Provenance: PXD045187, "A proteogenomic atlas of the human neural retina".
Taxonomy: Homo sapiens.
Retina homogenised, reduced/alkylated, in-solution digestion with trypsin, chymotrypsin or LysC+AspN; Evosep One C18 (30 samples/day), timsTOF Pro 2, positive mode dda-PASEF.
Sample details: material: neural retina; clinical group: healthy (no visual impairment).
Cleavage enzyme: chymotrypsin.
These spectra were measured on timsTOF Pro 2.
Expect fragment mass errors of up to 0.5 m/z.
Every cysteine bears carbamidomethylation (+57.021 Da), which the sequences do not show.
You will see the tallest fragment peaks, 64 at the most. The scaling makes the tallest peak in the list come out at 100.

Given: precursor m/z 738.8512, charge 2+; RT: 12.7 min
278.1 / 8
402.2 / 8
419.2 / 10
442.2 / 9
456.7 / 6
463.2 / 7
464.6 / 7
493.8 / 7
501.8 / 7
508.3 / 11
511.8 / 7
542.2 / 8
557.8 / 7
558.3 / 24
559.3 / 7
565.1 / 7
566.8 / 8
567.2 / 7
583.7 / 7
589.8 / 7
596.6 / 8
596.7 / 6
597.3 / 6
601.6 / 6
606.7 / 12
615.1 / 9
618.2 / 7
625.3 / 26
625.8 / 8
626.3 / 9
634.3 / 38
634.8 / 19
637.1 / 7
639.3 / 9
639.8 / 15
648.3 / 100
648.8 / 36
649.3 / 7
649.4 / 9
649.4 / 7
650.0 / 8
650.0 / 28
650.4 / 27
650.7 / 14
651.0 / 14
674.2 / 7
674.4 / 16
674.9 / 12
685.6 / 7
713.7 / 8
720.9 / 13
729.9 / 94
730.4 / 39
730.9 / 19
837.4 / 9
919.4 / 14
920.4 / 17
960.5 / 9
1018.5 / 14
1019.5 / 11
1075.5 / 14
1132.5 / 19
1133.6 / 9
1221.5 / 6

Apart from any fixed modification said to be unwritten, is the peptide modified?
Negative.

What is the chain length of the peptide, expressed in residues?
Length: 13 residues.

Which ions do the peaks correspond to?
402.2 y3, 442.2 b4-H2O, 558.3 y5, 559.3 y5 M+1, 566.8 b11²⁺, 648.3 b12²⁺, 674.4 y12²⁺, 729.9 parent-H2O²⁺, 919.4 b8, 1018.5 b9, 1019.5 b9 M+1, 1075.5 b10, 1132.5 b11, 1133.6 b11 M+1

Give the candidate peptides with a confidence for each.
EKTTRTSDVGGYY
Confidence: near certain, 99%